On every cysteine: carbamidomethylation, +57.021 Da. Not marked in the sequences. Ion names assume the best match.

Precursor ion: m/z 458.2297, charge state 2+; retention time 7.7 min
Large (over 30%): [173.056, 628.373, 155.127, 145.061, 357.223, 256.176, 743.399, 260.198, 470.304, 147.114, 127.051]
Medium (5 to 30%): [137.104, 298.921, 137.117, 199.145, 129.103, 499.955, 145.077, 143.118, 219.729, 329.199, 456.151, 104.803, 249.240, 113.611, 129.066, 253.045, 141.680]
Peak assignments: y1 = 155.127, y2 = 256.176, y3 = 357.223, y4 = 470.304, y6 = 628.373, y7 = 743.399, b2 = 173.056, y1-H2O = 137.117, a2 = 145.061
Top hit: DGDGTITTK[+8.0142] - 99%
Modifications: a heavy SILAC label on K9
Elemental formula: C30[13C]6H62N8[15N]2O17
Calculated mass: 914.4436 Da
Cleavages seen: 6 of 8
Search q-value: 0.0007
Protein match: Calmodulin-1 (CALM1, P0DP23)
Species: Homo sapiens
Measured neutral mass: 914.445 Da

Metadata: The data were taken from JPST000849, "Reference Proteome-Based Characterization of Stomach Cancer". Taxonomy: Homo sapiens. Experimental condition: strain: SNU-5; material: cells; health: stomach cancer; fraction: fraction 7. Proteins were subjected to digestion with trypsin. For these measurements the instrument was Q Exactive and fragmentation was done by HCD.